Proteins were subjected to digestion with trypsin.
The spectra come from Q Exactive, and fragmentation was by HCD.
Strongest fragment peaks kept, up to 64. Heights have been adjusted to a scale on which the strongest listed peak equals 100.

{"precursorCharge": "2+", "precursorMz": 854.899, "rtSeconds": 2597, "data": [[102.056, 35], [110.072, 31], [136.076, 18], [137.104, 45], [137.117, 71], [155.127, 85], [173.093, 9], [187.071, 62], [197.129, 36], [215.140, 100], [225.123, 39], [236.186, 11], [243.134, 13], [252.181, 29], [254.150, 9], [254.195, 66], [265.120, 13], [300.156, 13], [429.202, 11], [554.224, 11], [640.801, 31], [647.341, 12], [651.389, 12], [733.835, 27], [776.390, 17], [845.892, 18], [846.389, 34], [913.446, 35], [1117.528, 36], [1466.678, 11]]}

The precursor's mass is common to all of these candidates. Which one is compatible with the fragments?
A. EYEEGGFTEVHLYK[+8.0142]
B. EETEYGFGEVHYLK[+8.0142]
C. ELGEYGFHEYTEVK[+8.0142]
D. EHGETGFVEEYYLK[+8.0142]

C, namely ELGEYGFHEYTEVK[+8.0142]. b and y ions matched: 1 for A, 1 for B, 12 for C and 2 for D.

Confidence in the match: 0.90
Peak identities:
- a1, 102.056
- immonium H, 110.072
- immonium Y, 136.076
- y1-H2O, 137.117
- y1, 155.127
- GE internal, 187.071
- a2, 215.140
- b2-H2O, 225.123
- y2-H2O, 236.186
- b2, 243.134
- y2, 254.195
- YT internal, 265.120
- b3, 300.156
- b4, 429.202
- y10²⁺, 640.801
- y5, 647.341
- y12²⁺, 733.835
- y6, 776.390
- prec-H2O²⁺, 845.892
- prec-NH3²⁺, 846.389
- y7, 913.446
- y9, 1117.528
- y12, 1466.678